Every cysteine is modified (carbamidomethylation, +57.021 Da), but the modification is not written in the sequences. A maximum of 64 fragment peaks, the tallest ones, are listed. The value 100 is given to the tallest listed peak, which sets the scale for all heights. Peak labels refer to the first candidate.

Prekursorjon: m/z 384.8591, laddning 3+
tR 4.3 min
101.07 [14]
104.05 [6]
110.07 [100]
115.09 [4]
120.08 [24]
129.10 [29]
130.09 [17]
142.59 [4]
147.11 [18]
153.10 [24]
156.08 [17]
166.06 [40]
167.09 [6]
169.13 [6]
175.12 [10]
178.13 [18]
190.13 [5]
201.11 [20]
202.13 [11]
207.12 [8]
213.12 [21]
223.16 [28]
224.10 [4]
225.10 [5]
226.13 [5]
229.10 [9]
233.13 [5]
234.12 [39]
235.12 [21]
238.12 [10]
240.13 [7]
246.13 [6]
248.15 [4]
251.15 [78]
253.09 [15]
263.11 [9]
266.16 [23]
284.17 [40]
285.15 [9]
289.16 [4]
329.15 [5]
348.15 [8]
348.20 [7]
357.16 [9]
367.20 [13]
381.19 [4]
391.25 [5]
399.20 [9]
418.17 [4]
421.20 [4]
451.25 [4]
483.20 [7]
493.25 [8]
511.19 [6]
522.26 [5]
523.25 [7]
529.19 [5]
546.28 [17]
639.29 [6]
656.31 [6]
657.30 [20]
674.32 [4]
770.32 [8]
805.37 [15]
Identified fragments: 147.11 = y1 +K, 284.17 = y2 +H, 142.59 = y2(2+), 399.20 = y3 +D, 674.32 = y5 +QF, 805.37 = y6 +M, 251.15 = b2 +LH, 348.20 = b3 +P, 129.10 = y1-18, 130.09 = y1-17, 266.16 = y2-18, 381.19 = y3-18, 656.31 = y5-18, 657.30 = y5-17, 329.15 = y5-17(2+), 223.16 = a2, 201.11 = internal-PM-28, 207.12 = internal-HP-28, 225.10 = internal-DH-28, 229.10 = internal-PM, 235.12 = internal-HP, 253.09 = internal-DH, 357.16 = internal-PMQ, 101.07 = imm. Q, 104.05 = imm. M, 110.07 = imm. H, 120.08 = imm. F
Leading candidate: LHPMQFDHK [secure]
Calculated monoisotopic mass: 1151.5546 Da
Error: +0.8 ppm
Bond coverage: 6 of 8
Order not fixed by the main ion series: L1-H2, Q5-F6

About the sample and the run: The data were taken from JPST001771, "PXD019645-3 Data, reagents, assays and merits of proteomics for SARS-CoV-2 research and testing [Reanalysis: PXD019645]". Recorded for this sample: material: cells. Digestion protease: trypsin. Instrument used: Orbitrap Fusion Lumos.